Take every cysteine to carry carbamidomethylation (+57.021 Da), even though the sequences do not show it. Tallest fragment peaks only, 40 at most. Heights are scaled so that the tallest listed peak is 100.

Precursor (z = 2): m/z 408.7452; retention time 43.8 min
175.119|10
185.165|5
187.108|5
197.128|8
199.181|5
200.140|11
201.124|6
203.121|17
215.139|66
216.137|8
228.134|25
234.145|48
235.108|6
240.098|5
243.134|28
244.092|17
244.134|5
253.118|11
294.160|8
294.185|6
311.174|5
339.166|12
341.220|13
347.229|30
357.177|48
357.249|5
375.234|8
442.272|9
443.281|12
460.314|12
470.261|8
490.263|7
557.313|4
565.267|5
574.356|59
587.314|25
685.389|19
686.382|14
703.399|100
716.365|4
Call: IENLISK
Confidence in the match: 99%
Other candidates: none
PTMs: none
Chemical formula: C36H65N9O12
Mass error: +0.7 ppm
Bonds covered: 5 of 6
Precursor neutral mass: 815.476 Da
Residues whose order the peaks leave open: S6-K7
Matched peaks:
175.119|10 [?]
185.165|5 [?]
187.108|5 [?]
197.128|8 [?]
199.181|5 [?]
200.140|11 [internal NL-CO]
201.124|6 [internal IS]
203.121|17 [?]
215.139|66 [a2]
216.137|8 [y2-H2O]
228.134|25 [internal NL]
234.145|48 [y2]
235.108|6 [?]
240.098|5 [?]
243.134|28 [b2]
244.092|17 [internal EN]
244.134|5 [?]
253.118|11 [?]
294.160|8 [?]
294.185|6 [?]
311.174|5 [?]
339.166|12 [b3-H2O]
341.220|13 [internal NLI]
347.229|30 [y3]
357.177|48 [b3]
357.249|5 [?]
375.234|8 [?]
442.272|9 [?]
443.281|12 [?]
460.314|12 [y4]
470.261|8 [b4]
490.263|7 [?]
557.313|4 [?]
565.267|5 [?]
574.356|59 [y5]
587.314|25 [?]
685.389|19 [y6-H2O]
686.382|14 [?]
703.399|100 [y6]
716.365|4 [?]

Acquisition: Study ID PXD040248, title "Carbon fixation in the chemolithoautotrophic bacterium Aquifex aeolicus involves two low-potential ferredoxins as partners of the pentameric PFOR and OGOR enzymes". This sample is of Aquifex aeolicus origin. The sample: strain: VF5; material: cells; medium: SME mineral medium with thiosulfate under H2/CO2; time: late exponential phase; extract: total protein extract (5% SDS), S-Trap digestion. Digest: trypsin. Instrument: Q Exactive, HCD.